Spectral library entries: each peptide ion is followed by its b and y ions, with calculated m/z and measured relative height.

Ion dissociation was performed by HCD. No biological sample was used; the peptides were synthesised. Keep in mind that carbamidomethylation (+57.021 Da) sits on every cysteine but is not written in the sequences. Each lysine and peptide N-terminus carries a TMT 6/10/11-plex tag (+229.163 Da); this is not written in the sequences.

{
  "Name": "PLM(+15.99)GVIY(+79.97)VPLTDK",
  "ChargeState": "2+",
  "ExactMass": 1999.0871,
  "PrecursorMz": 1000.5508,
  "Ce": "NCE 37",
  "mass_to_charge": [327.223,376.276,440.307,491.303,587.342,592.350,644.364,705.434,743.432,802.487,856.516,901.556,1099.546,1144.585,1198.615,1257.669,1356.738,1413.759],
  "intensity": [2,100,33,20,6,32,7,3,11,65,7,11,8,6,4,5,2,3],
  "ion": ["b1","y1","b2","y2","b3","y3","b4","y4","b5","y5","b6","y6","b7","y7","b8","y8","y9","y10"]
}

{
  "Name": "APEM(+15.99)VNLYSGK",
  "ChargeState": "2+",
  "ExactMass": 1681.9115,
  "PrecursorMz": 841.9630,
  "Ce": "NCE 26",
  "mass_to_charge": [301.207,376.276,398.260,433.297,520.329,527.303,674.338,683.393,691.863,773.406,796.477,887.449,910.520,1000.534,1009.588,1156.623,1163.597,1250.629,1285.666,1307.650,1382.719],
  "intensity": [100,11,2,17,30,17,8,32,35,7,18,5,27,8,10,8,8,5,2,2,44],
  "ion": ["b1","y1","b2","y2","y3","b3","b4","y4","y10++","b5","y5","b6","y6","b7","y7","y8","b8","b9","y9","b10","y10"]
}

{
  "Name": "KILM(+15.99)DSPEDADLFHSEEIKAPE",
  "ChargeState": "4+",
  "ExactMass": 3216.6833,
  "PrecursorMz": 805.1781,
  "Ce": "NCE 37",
  "mass_to_charge": [245.113,294.218,350.760,407.302,480.819,538.333,581.849,587.428,630.375,634.838,673.408,694.897,696.368,700.512,725.378,752.410,764.914,768.393,786.492,787.929,811.407,813.596,845.442,901.984,915.535,975.518,1044.578,1131.609,1162.691,1268.668],
  "intensity": [17,7,10,14,8,29,27,9,5,20,29,9,6,4,4,29,6,6,20,10,7,4,100,33,13,15,17,49,4,12],
  "ion": ["y2","b1++","b2++","b3++","b4++","b5++","b6++","b1","b7++","y9++","y4","b8++","b14+++","b2","b15+++","b9++","y11++","b16+++","y5","b10++","b17+++","b3","b11++","b12++","y6","b13++","y7","y8","b6","y9"]
}

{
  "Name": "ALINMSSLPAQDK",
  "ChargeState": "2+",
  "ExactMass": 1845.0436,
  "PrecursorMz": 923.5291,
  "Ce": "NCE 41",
  "mass_to_charge": [301.207,376.276,414.291,491.303,527.375,619.361,641.418,690.398,772.459,787.451,859.491,900.535,946.523,987.567,1059.607,1074.599,1205.640,1319.683],
  "intensity": [100,66,90,15,35,12,42,6,14,45,14,6,12,3,3,3,1,1],
  "ion": ["b1","y1","b2","y2","b3","y3","b4","y4","b5","y5","b6","y6","b7","y7","b8","y8","y9","y10"]
}

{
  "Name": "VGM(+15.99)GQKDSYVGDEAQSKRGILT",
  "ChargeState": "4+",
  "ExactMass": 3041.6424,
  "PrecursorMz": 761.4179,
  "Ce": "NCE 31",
  "mass_to_charge": [329.239,595.834,601.875,666.396,720.881,752.420,856.440,927.002],
  "intensity": [14,29,57,100,14,29,43,43],
  "ion": ["b1","b7++","y9++","y10++","b9++","y12++","b12++","y15++"]
}

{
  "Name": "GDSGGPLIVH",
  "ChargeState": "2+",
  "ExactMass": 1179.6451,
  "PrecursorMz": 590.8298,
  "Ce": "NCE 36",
  "mass_to_charge": [156.077,255.145,287.192,368.229,402.219,489.251,546.272,603.294,700.346,813.430,926.514,1025.583],
  "intensity": [100,31,2,2,8,3,5,52,6,70,34,12],
  "ion": ["y1","y2","b1","y3","b2","b3","b4","b5","b6","b7","b8","b9"]
}

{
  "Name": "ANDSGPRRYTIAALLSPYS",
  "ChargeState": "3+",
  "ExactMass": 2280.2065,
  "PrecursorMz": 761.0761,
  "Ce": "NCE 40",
  "mass_to_charge": [106.050,269.113,301.207,366.166,415.250,453.198,464.246,530.277,542.296,617.309,674.331,730.894,766.413,801.931,832.960,858.473,876.476,915.015,927.485,958.531],
  "intensity": [2,35,9,36,9,7,1,100,3,4,5,4,22,34,1,21,5,5,4,2],
  "ion": ["y1","y2","b1","y3","b2","y4","b7++","b3","b8++","b4","b5","b11++","b12++","b13++","y15++","b14++","y16++","b15++","b7","b16++"]
}

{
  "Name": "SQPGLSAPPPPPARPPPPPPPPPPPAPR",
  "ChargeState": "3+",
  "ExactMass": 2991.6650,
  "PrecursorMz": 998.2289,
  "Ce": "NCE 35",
  "mass_to_charge": [175.119,272.172,317.202,445.261,511.793,560.319,599.335,608.846,705.898,712.419,791.949,799.451,870.488,916.520,925.525,965.047,967.541,1013.573,1022.578,1062.099,1097.618,1119.631,1141.134,1216.684,1226.187,1274.713,1313.736,1338.742,1410.789],
  "intensity": [9,12,16,43,6,5,9,8,7,14,27,22,44,7,7,14,7,19,8,100,10,13,23,10,8,66,7,6,24],
  "ion": ["y1","y2","b1","b2","y10++","y11++","b4","y12++","y14++","b5","b14++","b6","b7","y18++","y9","y19++","b8","y20++","y10","y21++","y22++","y11","y23++","y12","y25++","y26++","y13","y27++","y14"]
}